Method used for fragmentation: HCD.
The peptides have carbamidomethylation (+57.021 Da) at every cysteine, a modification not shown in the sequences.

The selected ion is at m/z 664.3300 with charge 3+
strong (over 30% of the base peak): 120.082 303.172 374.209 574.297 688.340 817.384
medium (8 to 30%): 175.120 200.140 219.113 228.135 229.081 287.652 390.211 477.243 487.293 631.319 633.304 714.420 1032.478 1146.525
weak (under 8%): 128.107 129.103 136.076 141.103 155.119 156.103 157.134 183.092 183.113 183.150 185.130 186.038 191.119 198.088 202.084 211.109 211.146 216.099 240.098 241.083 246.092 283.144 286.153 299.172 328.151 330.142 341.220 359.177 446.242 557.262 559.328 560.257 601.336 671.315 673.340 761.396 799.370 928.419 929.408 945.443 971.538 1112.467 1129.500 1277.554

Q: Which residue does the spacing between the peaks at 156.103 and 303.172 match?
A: Observed difference: 147.069. Matching residue: phenylalanine (F). Residue mass: 147.068.

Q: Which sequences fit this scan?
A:
1. [Acetyl]-LFALNIMNSQEGGPSSQR (0.99)

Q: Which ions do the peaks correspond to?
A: 175.120 (y1+); 390.211 (y3+); 477.243 (y4+); 574.297 (y5+); 287.652 (y5++); 631.319 (y6+); 688.340 (y7+); 817.384 (y8+); 945.443 (y9+); 1032.478 (y10+); 1146.525 (y11+); 1277.554 (y12+); 156.103 (b1+); 303.172 (b2+); 374.209 (b3+); 487.293 (b4+); 601.336 (b5+); 714.420 (b6+); 286.153 (y2-NH3+); 671.315 (y7-NH3+); 799.370 (y8-H2O+); 928.419 (y9-NH3+); 1129.500 (y11-NH3+); 128.107 (a1+); 157.134 (internal AL-CO); 185.130 (internal AL); 191.119 (internal FA-CO); 198.088 (internal SQ-H2O); 200.140 (internal LN-CO); 202.084 (internal NS); 216.099 (internal SQ); 219.113 (internal FA); 228.135 (internal LN); 246.092 (internal MN); 299.172 (internal ALN); 330.142 (internal NSQ); 341.220 (internal LNI); 359.177 (internal NIM); 446.242 (internal FALN); 120.082 (imm(F))

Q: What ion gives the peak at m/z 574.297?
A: mz=574.297; ion=y5+; description=the last 5 residues (PSSQR), charge 1+

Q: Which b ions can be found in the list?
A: b1, b2, b3, b4, b5 and b6.